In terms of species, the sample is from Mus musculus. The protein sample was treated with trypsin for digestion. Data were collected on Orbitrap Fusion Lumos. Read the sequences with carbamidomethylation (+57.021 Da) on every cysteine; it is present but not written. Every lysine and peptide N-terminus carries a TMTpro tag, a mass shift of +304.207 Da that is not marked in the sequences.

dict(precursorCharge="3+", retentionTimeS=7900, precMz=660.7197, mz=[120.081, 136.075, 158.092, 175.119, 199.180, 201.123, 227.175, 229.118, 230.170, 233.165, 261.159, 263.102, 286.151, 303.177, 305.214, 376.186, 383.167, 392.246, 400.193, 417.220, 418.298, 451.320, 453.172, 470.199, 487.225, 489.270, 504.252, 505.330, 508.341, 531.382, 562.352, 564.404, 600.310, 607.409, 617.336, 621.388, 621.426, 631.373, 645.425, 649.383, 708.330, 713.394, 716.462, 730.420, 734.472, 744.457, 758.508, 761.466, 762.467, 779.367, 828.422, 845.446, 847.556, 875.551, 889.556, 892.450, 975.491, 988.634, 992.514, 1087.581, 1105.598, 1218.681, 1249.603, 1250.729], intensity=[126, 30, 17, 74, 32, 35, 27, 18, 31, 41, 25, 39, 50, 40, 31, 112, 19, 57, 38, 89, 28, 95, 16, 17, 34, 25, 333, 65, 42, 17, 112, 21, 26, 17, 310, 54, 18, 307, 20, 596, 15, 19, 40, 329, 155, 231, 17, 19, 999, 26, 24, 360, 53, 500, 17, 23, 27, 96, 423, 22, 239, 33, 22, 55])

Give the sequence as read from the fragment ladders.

Precursor m/z = 660.7197, charge = 3+, neutral mass = 1979.137 Da.

y series, C-terminal end first, starting from the mass of water plus a proton (19.018):
y1 175.119: +156.101 = R
y2 303.177: +128.058 = Q
y3 417.220: +114.043 = N
y4 504.252: +87.032 = S
y5 617.336: +113.084 = L/I
y6 730.420: +113.084 = L/I
y7 845.446: +115.026 = D
y8 992.514: +147.068 = F
y9 1105.598: +113.084 = L/I
y10 1218.681: +113.083 = L/I
Last y -> MH+ (whole peptide): 761.46 = residues not identified by this step

The b series is read from the N-terminus and starts from a proton (1.007):
b1 392.246: +391.239 = S with the terminal +304.21
b2 505.330: +113.084 = L/I
b3 562.352: +57.022 = G
b4 649.383: +87.031 = S
b5 762.467: +113.084 = L/I
b6 875.551: +113.084 = L/I
b7 988.634: +113.083 = L/I
b9 1250.729: +262.095 = a gap that fits D + F, or M + M (order open)

The peptide in the match is SLGSLILFDILSNQR, at 1979.138 Da by calculation. The mass differences alone cannot distinguish L from I.

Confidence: 99%
Ion assignments: b5 at 762.467 | b4 at 649.383 | b6 at 875.551 | y8 at 992.514 | y7 at 845.446 | y4 at 504.252 | y6 at 730.420 | y5 at 617.336 | b4-H2O at 631.373 | y9 at 1105.598 | b5-H2O at 744.457 | a5 at 734.472 | immonium F at 120.081 | internal LFD at 376.186 | b3 at 562.352 | b7 at 988.634 | y3 at 417.220 | y1 at 175.119 | b2 at 505.330 | b1 at 392.246 | b9 at 1250.729 | a4 at 621.388 | a6 at 847.556 | y2-NH3 at 286.151 | internal LF-CO at 233.165 | y2 at 303.177 | internal FD at 263.102 | y3-NH3 at 400.193 | internal SL at 201.123 | y4-NH3 at 487.225 | y10 at 1218.681 | internal LI-CO at 199.180 | whole tag at 305.214 | y8-NH3 at 975.491 | internal LI at 227.175 | y5-NH3 at 600.310 | internal LF at 261.159 | internal ILFD at 489.270 | y7-NH3 at 828.422 | y9-H2O at 1087.581 | y6-NH3 at 713.394 | internal DI at 229.118 | y1-NH3 at 158.092